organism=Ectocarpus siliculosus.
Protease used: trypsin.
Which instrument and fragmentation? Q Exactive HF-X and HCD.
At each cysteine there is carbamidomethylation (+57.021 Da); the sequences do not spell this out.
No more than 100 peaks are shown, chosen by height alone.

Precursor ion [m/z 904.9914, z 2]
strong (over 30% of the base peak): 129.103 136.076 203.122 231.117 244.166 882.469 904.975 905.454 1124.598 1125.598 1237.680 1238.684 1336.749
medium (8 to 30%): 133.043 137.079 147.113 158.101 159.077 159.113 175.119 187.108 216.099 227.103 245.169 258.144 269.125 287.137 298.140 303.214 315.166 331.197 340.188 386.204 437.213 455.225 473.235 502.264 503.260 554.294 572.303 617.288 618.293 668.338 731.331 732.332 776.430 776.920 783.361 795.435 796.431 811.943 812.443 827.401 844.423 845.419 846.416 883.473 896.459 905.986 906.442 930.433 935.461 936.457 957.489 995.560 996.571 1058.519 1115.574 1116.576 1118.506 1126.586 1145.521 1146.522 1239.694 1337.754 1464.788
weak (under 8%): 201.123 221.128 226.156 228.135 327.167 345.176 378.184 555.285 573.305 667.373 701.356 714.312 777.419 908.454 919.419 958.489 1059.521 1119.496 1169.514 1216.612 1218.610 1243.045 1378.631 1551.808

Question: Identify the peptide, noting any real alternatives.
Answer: SVASQVIELSSYLEKR
Conf.: 0.99

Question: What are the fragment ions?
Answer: 175.119: y1 +R | 303.214: y2 +K | 795.435: y6 | 882.469: y7 +S | 995.560: y8 +L | 1124.598: y9 +E | 1237.680: y10 +I | 1336.749: y11 +V | 776.430: y13^2 +SQ | 811.943: y14^2 +A | 187.108: b2 +SV | 258.144: b3 +A | 345.176: b4 +S | 473.235: b5 +Q | 572.303: b6 +V | 327.167: b4-H2O | 455.225: b5-H2O | 554.294: b6-H2O | 667.373: b7-H2O | 159.113: a2 | 159.077: AS internal | 201.123: LS internal | 216.099: SQ internal | 228.135: QV internal | 269.125: ASQ-H2O internal | 287.137: ASQ internal | 315.166: SQV internal | 386.204: VASQ internal | 136.076: Y immonium | 137.079: Y immonium 13C | 573.305: b6 13C | 796.431: y6 13C | 812.443: y14^2 13C | 883.473: y7 13C | 996.571: y8 13C | 1125.598: y9 13C | 1238.684: y10 13C | 1239.694: y10 13C2 | 1337.754: y11 13C

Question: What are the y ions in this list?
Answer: y1, y2, y6, y7, y8, y9, y10, y11, y13 and y14.

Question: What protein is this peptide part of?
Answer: ATP synthase subunit alpha (Esi_0026_0111, D8LJM3), residues 39 to 54.

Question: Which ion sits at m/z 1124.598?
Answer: The ion y9 gives the peak at m/z 1124.598; it corresponds to the last 9 residues (ELSSYLEKR), charge 1+.

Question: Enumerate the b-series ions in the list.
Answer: b2, b3, b4, b5 and b6.